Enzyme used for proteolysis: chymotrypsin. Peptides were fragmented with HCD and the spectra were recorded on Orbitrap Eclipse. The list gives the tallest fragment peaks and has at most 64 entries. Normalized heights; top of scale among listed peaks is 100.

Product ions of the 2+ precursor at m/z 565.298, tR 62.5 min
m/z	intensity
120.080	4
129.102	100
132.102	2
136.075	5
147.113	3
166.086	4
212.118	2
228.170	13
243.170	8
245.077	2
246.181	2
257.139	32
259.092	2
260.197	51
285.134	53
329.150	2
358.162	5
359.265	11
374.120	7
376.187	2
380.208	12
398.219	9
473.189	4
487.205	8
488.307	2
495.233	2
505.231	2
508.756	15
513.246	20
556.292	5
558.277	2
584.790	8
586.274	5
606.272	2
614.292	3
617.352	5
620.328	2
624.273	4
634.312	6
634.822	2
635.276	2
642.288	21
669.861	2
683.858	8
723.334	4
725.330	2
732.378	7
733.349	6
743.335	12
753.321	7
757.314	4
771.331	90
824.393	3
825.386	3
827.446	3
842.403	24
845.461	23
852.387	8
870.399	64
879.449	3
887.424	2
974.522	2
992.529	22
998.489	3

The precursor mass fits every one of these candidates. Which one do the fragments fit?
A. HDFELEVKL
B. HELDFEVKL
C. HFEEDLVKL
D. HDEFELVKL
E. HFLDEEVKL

HFLDEEVKL, candidate E. Matched b and y ions per candidate: 9 for A, 9 for B, 9 for C, 7 for D and 15 for E.

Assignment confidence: secure, 99%
Assigned peaks:
120.080	imm F
132.102	y1
228.170	internal-VK
243.170	y2-17
245.077	internal-DE
257.139	a2
259.092	internal-EE
260.197	y2
285.134	b2
358.162	internal-LDE
359.265	y3
374.120	internal-DEE
376.187	internal-FLD
380.208	b3-18
398.219	b3
473.189	internal-DEEV
487.205	internal-LDEE
488.307	y4
495.233	b4-18
505.231	internal-FLDE
513.246	b4
556.292	parent-18^2+
614.292	a5
617.352	y5
624.273	b5-18
642.288	b5
732.378	y6
743.335	a6
753.321	b6-18
771.331	b6
827.446	y7-18
842.403	a7
845.461	y7
852.387	b7-18
870.399	b7
974.522	y8-18
992.529	y8
998.489	b8